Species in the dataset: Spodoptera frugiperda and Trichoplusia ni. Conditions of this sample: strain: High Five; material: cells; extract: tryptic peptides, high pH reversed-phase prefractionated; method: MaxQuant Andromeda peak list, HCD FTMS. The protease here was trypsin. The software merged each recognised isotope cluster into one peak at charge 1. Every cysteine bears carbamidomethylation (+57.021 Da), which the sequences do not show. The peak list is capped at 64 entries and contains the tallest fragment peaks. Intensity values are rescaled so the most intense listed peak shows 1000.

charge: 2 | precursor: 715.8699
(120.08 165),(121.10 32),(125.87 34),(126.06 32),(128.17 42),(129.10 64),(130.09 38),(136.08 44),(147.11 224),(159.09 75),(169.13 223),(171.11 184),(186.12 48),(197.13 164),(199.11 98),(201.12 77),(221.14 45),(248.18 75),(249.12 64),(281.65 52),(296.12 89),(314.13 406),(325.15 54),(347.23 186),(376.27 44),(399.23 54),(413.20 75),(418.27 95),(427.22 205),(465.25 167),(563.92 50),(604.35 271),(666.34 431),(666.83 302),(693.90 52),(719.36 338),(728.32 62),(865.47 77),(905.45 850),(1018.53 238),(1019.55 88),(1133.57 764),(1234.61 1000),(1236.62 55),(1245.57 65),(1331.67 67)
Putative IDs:
1. VPTDLWDWASLK: very strong, 99%
Elemental formula: C68H99N15O19 | Theoretical neutral mass: 1429.7242 Da | Explained intensity: 79% | Bond coverage: 10 of 11
Fragment annotation:
| m/z | ion |
|---|---|
| 129.10 | y1-18 |
| 130.09 | y1-17 |
| 147.11 | y1 |
| 159.09 | imm(W) |
| 169.13 | a2 |
| 171.11 | internal PT-28 |
| 197.13 | b2 |
| 199.11 | internal PT |
| 201.12 | internal SL |
| 296.12 | internal PTD-18 |
| 314.13 | internal PTD |
| 347.23 | y3 |
| 413.20 | b4 |
| 418.27 | y4 |
| 427.22 | internal PTDL |
| 604.35 | y5 |
| 666.34 | y11^2 |
| 719.36 | y6 |
| 728.32 | internal PTDLWD |
| 905.45 | y7 |
| 1018.53 | y8 |
| 1133.57 | y9 |
| 1234.61 | y10 |
| 1331.67 | y11 |